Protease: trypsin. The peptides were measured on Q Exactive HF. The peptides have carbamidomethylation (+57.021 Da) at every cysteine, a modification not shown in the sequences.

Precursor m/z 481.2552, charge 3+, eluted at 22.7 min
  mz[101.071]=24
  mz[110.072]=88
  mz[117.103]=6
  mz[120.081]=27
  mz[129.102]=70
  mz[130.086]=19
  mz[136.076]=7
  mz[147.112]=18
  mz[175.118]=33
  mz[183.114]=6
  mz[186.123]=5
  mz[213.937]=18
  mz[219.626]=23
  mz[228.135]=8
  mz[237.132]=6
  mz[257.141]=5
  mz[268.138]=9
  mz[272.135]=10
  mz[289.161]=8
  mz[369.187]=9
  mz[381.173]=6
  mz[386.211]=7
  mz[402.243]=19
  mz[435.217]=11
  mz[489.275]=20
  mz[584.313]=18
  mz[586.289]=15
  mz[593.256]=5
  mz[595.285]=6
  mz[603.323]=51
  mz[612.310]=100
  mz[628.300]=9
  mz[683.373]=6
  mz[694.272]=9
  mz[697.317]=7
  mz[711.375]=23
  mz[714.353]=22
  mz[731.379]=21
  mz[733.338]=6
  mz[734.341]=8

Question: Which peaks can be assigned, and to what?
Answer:
175.118  y1 +R
289.161  y2 +N
402.243  y3 +I
489.275  y4 +S
603.323  y5 +N
731.379  y6 +Q
386.211  b3 +QRT
612.310  b5 +PE
711.375  b6 +V
272.135  y2-NH3
586.289  y5-NH3
714.353  y6-NH3
268.138  b2-NH3
369.187  b3-NH3
595.285  b5-NH3
101.071  a1
584.313  a5
228.135  int(VQ)

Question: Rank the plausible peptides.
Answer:
  QRTPEVQNSINR, probability 99%

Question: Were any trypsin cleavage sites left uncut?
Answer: Missed sites: 1, after R2.

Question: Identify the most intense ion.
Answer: The ion observed at m/z 612.310 is b5. It represents the first 5 residues (QRTPE), charge 1+.

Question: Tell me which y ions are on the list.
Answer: y1, y2, y3, y4, y5 and y6.